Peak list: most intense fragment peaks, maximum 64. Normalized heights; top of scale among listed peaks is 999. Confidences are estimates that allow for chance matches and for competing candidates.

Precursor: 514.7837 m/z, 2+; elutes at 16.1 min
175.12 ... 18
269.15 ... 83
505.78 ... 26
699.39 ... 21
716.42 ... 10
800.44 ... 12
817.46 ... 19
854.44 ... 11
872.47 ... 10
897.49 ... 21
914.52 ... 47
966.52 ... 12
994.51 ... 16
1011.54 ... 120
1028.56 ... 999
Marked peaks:
175.12 y1 +R
716.42 y6
817.46 y7 +T
914.52 y8 +P
854.44 b8
699.39 y6-NH3
800.44 y7-NH3
897.49 y8-NH3
505.78 precursor-H2O²⁺
1028.56 precursor
Candidates:
#1 NPTSVARQR	probable, 90%
Modifications: none
Elemental formula: C41H73N17O14
Precursor mass error: +0.5 ppm
Explained intensity: 83%
Organism: Homo sapiens
Precursor neutral mass: 1027.553 Da
Order not shown by the fragments: S4-Q8

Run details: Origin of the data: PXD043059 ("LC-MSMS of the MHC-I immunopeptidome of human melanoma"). The biological material was derived from Homo sapiens. The peptides were measured without protease digestion. The instrument in this experiment was orbitrap.